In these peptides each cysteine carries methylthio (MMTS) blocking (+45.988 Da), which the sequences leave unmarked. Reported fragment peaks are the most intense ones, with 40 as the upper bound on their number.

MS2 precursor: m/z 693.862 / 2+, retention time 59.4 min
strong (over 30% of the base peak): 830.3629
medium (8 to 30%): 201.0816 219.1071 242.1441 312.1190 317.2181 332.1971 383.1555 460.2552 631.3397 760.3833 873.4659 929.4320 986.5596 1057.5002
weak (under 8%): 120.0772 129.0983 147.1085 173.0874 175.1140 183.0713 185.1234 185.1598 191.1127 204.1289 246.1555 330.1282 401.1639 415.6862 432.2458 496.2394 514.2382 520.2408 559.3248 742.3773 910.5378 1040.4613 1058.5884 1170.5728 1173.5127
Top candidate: EAEALIEGEQLGK
Est. probability: 99%
Elemental formula: C59H99N15O23 | Explained intensity: 30% | Cleavages seen: 6 of 12 | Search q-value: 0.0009 | Neutral mass: 1385.709 Da | Residues whose order the peaks leave open: E1-E3, G8-Q10, L11-K13
Assignments: {"y8": 873.4659, "y7": 760.3833, "y6": 631.3397, "b4-H2O": 383.1555, "y9": 986.5596, "y3": 317.2181, "b3-H2O": 312.1190, "b4": 401.1639, "b3": 330.1282, "b5-H2O": 496.2394, "y7-H2O": 742.3773}

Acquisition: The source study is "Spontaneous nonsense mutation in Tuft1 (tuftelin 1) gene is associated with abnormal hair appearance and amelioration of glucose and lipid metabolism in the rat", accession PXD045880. The sample derives from Rattus norvegicus. Conditions of this sample: strain: BXH6 recombinant inbred; material: liver; genotype: Tuft1 nonsense mutant. Digestion: trypsin. Which instrument and fragmentation? Orbitrap Exploris 480 and HCD.